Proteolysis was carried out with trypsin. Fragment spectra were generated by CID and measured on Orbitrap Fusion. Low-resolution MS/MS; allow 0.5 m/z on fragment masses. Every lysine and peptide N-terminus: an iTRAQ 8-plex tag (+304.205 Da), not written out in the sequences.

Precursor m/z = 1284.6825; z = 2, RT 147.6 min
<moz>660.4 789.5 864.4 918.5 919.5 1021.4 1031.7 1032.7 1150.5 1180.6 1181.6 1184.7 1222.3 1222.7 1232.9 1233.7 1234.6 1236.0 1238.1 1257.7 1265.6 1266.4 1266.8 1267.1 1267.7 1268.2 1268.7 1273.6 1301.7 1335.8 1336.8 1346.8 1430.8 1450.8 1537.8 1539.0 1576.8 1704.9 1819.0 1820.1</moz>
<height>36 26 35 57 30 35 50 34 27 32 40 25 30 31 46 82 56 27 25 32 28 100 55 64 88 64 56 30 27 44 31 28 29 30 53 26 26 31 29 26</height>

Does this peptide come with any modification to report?
Negative.

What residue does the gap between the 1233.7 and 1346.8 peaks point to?
The spacing comes out at 113.1. That corresponds to leucine or isoleucine (L/I), residue mass 113.1.

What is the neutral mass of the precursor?
2567.350 Da, calculated as (m/z − 1.00728) × 2.

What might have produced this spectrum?
* NLQEEISDLTEQLGEGGK (prob. 99%)

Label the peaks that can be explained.
864.4: y6; 1222.7: y9; 1335.8: y10; 1450.8: y11; 1537.8: y12; 660.4: b3; 789.5: b4; 918.5: b5; 1031.7: b6; 1233.7: b8; 1346.8: b9; 1576.8: b11; 1704.9: b12; 1430.8: b10-NH3; 919.5: b5 M+1; 1032.7: b6 M+1; 1234.6: b8 M+1; 1336.8: y10 M+1; 1539.0: y12 M+1

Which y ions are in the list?
y6, y9, y10, y11 and y12.

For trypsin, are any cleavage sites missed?
None present.

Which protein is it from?
Myosin-6 (Myh6, P02563), residues 1505 to 1522 (other genes whose proteins hold it: 1).